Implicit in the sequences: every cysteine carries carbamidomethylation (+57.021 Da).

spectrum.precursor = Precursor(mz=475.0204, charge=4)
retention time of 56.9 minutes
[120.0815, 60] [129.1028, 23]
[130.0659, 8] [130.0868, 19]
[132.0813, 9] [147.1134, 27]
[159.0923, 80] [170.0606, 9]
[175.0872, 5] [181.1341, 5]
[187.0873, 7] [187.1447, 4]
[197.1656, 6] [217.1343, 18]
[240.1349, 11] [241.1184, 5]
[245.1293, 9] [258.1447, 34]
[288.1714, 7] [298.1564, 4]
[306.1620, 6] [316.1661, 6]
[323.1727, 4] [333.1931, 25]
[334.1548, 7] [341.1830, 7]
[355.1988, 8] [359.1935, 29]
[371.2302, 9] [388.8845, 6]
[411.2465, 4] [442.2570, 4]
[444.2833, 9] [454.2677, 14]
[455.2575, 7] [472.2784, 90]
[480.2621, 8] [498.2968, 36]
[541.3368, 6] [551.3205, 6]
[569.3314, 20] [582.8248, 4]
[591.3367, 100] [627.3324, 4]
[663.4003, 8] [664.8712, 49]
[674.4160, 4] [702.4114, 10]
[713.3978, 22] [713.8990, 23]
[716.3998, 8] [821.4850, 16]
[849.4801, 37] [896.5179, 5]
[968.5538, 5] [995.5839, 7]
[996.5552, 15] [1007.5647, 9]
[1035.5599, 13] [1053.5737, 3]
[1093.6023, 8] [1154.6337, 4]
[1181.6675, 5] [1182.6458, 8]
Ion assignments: y1 (147.1134), y2 (333.1931), y3 (480.2621), y4 (627.3324), y6 (896.5179), y7 (995.5839), y7(2+) (498.2968), y8 (1181.6675), y8(2+) (591.3367), y9(2+) (664.8712), y10(2+) (713.3978), b2 (258.1447), b3 (359.1935), b4 (472.2784), b5 (569.3314), b6 (716.3998), y1-18 (129.1028), y1-17 (130.0868), y2-17 (316.1661), y8-17(2+) (582.8248), b2-18 (240.1349), b2-17 (241.1184), b3-18 (341.1830), b4-18 (454.2677), b5-18 (551.3205), a4 (444.2833), a5 (541.3368), int PF-28 (217.1343), int PF (245.1293), int FW-28 (306.1620), int FW (334.1548), int WVR (442.2570), imm. F (120.0815), imm. W (159.0923), y10(2+) iso1 (713.8990)
Interpretation: KETLPFWVRLFFWK
Conf.: very high
Alternative assignments: none
PTMs: none; Elemental formula: C98H137N21O18; Monoisotopic mass: 1896.0450 Da; Error: +3.9 ppm; Explained intensity: 76%; Bonds covered: 11 of 13; Organism: Homo sapiens; Neutral mass: 1896.052 Da; Residues whose order the peaks leave open: K1-E2, R9-L10

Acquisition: Sampled organism(s): Homo sapiens. The digest was prepared with trypsin. Fragment ions were generated by HCD.